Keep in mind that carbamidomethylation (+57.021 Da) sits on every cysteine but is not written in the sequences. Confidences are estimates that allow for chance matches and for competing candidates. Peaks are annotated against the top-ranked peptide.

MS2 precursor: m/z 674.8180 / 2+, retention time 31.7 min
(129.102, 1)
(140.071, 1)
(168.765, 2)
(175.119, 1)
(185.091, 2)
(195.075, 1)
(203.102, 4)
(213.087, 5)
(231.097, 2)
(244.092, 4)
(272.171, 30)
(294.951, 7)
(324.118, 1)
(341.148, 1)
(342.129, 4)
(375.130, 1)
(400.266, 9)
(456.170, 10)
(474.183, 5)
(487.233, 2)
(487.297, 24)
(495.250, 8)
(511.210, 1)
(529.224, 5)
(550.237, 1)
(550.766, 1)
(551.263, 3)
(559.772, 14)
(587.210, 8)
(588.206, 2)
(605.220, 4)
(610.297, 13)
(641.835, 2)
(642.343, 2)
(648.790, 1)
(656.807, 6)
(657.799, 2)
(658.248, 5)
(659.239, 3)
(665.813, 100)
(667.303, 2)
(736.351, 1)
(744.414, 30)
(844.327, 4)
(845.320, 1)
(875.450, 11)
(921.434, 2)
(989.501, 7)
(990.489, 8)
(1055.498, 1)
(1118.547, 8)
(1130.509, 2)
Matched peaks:
y1: 175.119
y2: 272.171
y3: 400.266
y4: 487.297
y6: 744.414
y7: 875.450
y8: 989.501
y8++: 495.250
y9: 1118.547
y9++: 559.772
y10++: 610.297
b2: 231.097
b4: 474.183
b5: 605.220
y9-H2O++: 550.766
y9-NH3++: 551.263
b2-H2O: 213.087
b3-H2O: 342.129
b4-H2O: 456.170
b5-H2O: 587.210
b6-H2O: 658.248
b6-NH3: 659.239
b7-H2O: 844.327
b7-NH3: 845.320
a2: 203.102
precursor-H2O++: 665.813
int Q[Deamidated]N: 244.092
int Q[Deamidated]NM: 375.130
Candidates:
* ETQ[Deamidated]NMAWSKPR (prob. 95%)
Explained intensity: 85% | Bond coverage: 9 of 10 | From protein: Mitochondrial import inner membrane translocase subunit Tim23 (TIMM23, O14925) | Protein positions: 102-112 | Protein's organism: Homo sapiens | Order not shown by the fragments: A6-W7

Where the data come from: The sample was taken from Homo sapiens. Proteins were proteolysed with trypsin. Tandem mass spectra were obtained by HCD.